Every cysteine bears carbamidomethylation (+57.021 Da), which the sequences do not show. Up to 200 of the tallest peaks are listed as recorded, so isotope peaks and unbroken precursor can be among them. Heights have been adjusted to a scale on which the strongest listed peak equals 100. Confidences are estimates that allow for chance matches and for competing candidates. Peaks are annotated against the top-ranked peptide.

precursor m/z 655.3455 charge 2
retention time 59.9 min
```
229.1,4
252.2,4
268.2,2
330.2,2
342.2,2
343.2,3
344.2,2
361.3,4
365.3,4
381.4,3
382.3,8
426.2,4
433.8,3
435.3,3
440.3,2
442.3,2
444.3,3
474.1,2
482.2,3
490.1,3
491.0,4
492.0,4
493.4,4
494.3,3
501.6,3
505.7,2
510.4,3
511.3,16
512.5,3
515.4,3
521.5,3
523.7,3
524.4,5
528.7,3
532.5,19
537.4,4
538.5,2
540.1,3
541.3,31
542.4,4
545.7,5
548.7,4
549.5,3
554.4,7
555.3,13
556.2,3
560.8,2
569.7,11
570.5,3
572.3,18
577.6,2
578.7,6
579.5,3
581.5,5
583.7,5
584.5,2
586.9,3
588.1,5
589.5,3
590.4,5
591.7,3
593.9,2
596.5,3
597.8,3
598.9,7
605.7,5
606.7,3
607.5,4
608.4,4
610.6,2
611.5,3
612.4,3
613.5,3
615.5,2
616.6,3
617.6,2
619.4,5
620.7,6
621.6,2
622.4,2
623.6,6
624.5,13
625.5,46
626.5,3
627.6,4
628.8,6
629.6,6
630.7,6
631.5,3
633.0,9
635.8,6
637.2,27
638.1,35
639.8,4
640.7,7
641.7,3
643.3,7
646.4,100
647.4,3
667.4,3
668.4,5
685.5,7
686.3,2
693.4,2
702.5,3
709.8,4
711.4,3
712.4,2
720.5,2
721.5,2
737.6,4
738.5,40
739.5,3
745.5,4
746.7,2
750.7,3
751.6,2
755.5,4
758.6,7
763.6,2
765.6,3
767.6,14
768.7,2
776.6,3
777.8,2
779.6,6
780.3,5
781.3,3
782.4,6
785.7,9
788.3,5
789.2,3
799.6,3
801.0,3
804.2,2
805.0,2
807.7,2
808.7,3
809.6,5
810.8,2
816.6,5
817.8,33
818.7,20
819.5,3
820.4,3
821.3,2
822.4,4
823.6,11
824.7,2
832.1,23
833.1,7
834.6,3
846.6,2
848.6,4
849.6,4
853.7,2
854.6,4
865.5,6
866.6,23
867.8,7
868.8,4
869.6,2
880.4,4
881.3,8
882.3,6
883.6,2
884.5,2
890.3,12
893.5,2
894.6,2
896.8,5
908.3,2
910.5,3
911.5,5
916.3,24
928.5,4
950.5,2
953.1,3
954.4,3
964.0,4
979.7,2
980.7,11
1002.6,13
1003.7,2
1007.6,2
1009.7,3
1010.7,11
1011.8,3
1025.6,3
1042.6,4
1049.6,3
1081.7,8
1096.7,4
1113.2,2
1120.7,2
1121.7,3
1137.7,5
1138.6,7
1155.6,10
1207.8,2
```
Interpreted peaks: y2+ 268.2; y3+ 382.3; y4+ 511.3; y5+ 625.5; y6+ 738.5; y7+ 866.6; y8+ 980.7; y9+ 1081.7; y9++ 541.3; b4+ 444.3; b5+ 572.3; b6+ 685.5; b8+ 928.5; b9+ 1042.6; b10+ 1155.6; y6-H2O+ 720.5; y9-H2O++ 532.5; b5-H2O+ 554.4; b5-NH3+ 555.3; b6-H2O+ 667.4; b6-NH3+ 668.4; b8-H2O+ 910.5; b8-NH3+ 911.5; b10-H2O+ 1137.7; b10-NH3+ 1138.6; precursor-H2O++ 646.4; y4+ 13C 512.5; b5-NH3+ 13C 556.2; y5+ 13C 626.5; b6+ 13C 686.3; y6+ 13C 739.5; y7+ 13C 867.8
Best match: LDTNQLNENIK(+8) [almost certain]
Mods: a heavy SILAC label on K11 | Formula: C48[13C]6H92N14[15N]2O21 | Calculated mass: 1308.6765 Da | Error: -0.0 ppm | Matched intensity: 35% | Measured neutral mass: 1308.676 Da | Order not shown by the fragments: L1-D2

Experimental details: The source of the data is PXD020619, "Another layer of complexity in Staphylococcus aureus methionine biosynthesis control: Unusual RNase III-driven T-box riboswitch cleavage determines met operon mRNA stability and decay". This sample is of Staphylococcus aureus subsp. aureus str. Newman origin. Proteins were digested with trypsin. Note that fragmentation was by CID. Expect fragment mass errors of up to 0.5 m/z.